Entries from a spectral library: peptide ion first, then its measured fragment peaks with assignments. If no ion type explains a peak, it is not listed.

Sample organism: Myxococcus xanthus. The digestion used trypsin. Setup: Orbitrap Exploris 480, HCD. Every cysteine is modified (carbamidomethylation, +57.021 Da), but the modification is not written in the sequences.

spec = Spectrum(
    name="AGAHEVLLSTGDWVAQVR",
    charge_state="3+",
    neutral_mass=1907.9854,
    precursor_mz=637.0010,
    peaks=[(274.104,8,"int. TGD"),(274.188,9,"y2"),(337.163,7,"b4"),(361.137,9,"int. STGD"),(402.247,18,"y3"),(466.206,11,"b5"),(473.284,100,"y4"),(565.272,21,"b6"),(572.353,79,"y5"),(678.357,56,"b7"),(758.432,28,"y6"),(791.443,45,"b8"),(860.461,13,"b9-H2O"),(873.456,20,"y7"),(878.475,16,"b9"),(930.482,37,"y8"),(961.520,9,"b10-H2O"),(1031.535,13,"y9"),(1118.565,10,"y10"),(1151.572,36,"b12")]
)
Confidence in the match: 99%

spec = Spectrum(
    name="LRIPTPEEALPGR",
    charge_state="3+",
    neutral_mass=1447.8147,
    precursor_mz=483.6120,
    peaks=[(253.167,12,"b2-NH3"),(270.193,18,"b2"),(282.184,11,"b5-H2O++"),(312.169,20,"y3-NH3"),(329.193,100,"y3"),(356.145,15,"int. PEE"),(383.278,17,"b3"),(425.724,14,"y8-H2O++"),(434.729,26,"y8++"),(442.279,24,"y4"),(459.757,11,"b8-H2O++"),(468.763,13,"b8++"),(485.249,14,"y9++"),(485.750,14,"y9++ M+1"),(513.316,49,"y5"),(553.382,15,"a5"),(563.369,25,"b5-H2O"),(581.378,74,"b5"),(642.357,59,"y6"),(753.385,13,"y7-H2O"),(771.397,29,"y7"),(807.470,22,"b7"),(868.448,16,"y8"),(936.517,19,"b8"),(969.495,23,"y9"),(970.501,28,"y9 M+1"),(1007.559,20,"b9")]
)
Confidence in the match: 99%

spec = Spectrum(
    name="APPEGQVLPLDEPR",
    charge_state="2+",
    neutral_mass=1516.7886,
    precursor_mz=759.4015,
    peaks=[(272.173,24,"y2"),(326.173,6,"int. PLD"),(401.215,11,"y3"),(580.274,7,"b6"),(675.360,21,"y12++"),(679.345,13,"b7"),(723.883,100,"y13++"),(726.378,37,"y6"),(792.418,17,"b8"),(839.461,26,"y7"),(938.521,15,"y8"),(1123.602,17,"y10"),(1252.660,10,"y11"),(1349.704,75,"y12")]
)
Confidence in the match: 99%

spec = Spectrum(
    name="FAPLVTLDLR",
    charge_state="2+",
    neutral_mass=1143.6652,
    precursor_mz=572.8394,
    peaks=[(288.202,71,"y2"),(310.214,13,"int. PLV"),(463.786,99,"y8++"),(611.349,10,"b6-H2O"),(617.359,70,"y5"),(639.371,14,"int. PLVTLD"),(716.431,100,"y6"),(829.515,34,"y7"),(926.571,49,"y8")]
)
Confidence in the match: 99%

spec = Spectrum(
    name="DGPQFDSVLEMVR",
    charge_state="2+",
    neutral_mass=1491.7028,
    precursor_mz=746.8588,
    peaks=[(252.098,10,"b3-H2O"),(270.107,8,"b3"),(274.187,6,"y2"),(283.140,6,"int. GPQ"),(370.172,4,"a4"),(373.190,4,"int. PQF"),(380.155,13,"b4-H2O"),(381.144,5,"b4-NH3"),(398.167,17,"b4"),(405.228,18,"y3"),(488.215,8,"int. PQFD"),(517.245,4,"y4-NH3"),(528.209,3,"b5-NH3"),(534.270,17,"y4"),(545.235,12,"b5"),(647.355,33,"y5"),(652.323,20,"y11-NH3++"),(660.835,49,"y11++"),(833.457,47,"y7"),(948.482,100,"y8"),(1077.542,4,"y9-H2O"),(1095.549,98,"y9"),(1205.603,4,"y10-H2O"),(1223.605,17,"y10")]
)
Confidence in the match: 99%

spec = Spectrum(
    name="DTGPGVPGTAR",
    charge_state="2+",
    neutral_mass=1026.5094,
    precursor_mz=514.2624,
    peaks=[(254.151,8,"int. PGV"),(256.093,10,"b3-H2O"),(311.172,7,"int. GPGV"),(377.714,14,"y8++"),(501.278,100,"y5"),(527.246,6,"b6"),(600.348,6,"y6"),(657.369,9,"y7"),(754.416,10,"y8"),(811.440,13,"y9")]
)
Confidence in the match: 99%